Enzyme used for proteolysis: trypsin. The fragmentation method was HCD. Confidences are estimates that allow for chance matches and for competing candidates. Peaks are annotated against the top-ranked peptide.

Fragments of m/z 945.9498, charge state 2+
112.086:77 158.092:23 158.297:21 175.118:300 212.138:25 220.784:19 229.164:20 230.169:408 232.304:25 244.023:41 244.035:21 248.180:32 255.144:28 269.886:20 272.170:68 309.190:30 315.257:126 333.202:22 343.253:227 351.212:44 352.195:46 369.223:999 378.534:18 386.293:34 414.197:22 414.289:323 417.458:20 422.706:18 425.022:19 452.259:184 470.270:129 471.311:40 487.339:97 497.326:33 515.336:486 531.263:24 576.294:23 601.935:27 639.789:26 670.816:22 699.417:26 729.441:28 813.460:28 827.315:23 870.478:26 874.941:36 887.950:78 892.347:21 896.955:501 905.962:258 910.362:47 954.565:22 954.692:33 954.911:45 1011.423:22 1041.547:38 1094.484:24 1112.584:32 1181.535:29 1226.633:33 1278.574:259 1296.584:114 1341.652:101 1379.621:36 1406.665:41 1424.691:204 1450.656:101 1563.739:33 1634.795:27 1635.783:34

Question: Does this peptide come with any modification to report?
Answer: Yes, the following: a TMT 6/10/11-plex tag on the N-terminus and phosphorylation on T16.

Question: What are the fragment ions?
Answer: y1 = 175.118; y2 = 272.170; y3 = 369.223; b1 = 343.253; b2 = 414.289; b3 = 515.336; b5 = 699.417; b7 = 813.460; b8 = 870.478; b11 = 1041.547; b12 = 1112.584; b14 = 1226.633; b15 = 1341.652; y1-NH3 = 158.092; y2-NH3 = 255.144; y3-H2O = 351.212; y3-NH3 = 352.195; y4-H3PO4 = 452.259; y14-H3PO4 = 1094.484; y16-H3PO4 = 1278.574; y16-H3PO4++ = 639.789; y17-H3PO4 = 1379.621; y18-H3PO4 = 1450.656; b3-H2O = 497.326; b16-H3PO4 = 1424.691; a1 = 315.257; a2 = 386.293; a3 = 487.339; prec-H3PO4++ = 896.955; Imm-R-NH3 = 112.086; tag ion = 230.169

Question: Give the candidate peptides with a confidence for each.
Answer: (tmt)-LATPSGGGGGGAGGDT(ph)PPR (99%)

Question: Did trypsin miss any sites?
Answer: None.

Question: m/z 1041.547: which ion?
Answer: mz=1041.547; ion=b11; description=the first 11 residues (LATPSGGGGGG), charge 1+

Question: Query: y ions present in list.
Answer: y1, y2 and y3.